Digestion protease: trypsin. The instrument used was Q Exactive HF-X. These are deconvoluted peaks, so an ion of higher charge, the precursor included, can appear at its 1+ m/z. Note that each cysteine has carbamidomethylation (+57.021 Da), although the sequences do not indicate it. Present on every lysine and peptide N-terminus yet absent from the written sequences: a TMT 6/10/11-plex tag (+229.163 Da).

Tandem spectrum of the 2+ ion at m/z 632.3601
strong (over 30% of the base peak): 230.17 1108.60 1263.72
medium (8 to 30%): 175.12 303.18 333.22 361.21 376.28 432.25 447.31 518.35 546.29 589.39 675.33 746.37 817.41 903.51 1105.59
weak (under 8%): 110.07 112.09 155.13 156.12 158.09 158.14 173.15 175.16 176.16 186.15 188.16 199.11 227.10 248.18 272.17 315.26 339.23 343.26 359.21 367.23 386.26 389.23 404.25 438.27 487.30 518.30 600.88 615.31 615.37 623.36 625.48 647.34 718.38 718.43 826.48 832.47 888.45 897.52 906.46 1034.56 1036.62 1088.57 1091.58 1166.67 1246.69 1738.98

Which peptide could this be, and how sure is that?
MANEAAAK
Confidence: 0.99
Next best: none in contention

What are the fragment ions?
cleaved tag	230.17
a1	333.22
b1	361.21
y1	376.28
a2	404.25
b2	432.25
y2	447.31
a3	518.30
y3	518.35
b3	546.29
y4	589.39
parent-18^2	623.36
a4	647.34
b4	675.33
a5	718.38
y5	718.43
b5	746.37
b6	817.41
y6	832.47
b7	888.45
y7	903.51
parent	1263.72

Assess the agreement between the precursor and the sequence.
The theoretical m/z is 632.3602, which gives an error of -0.2 ppm.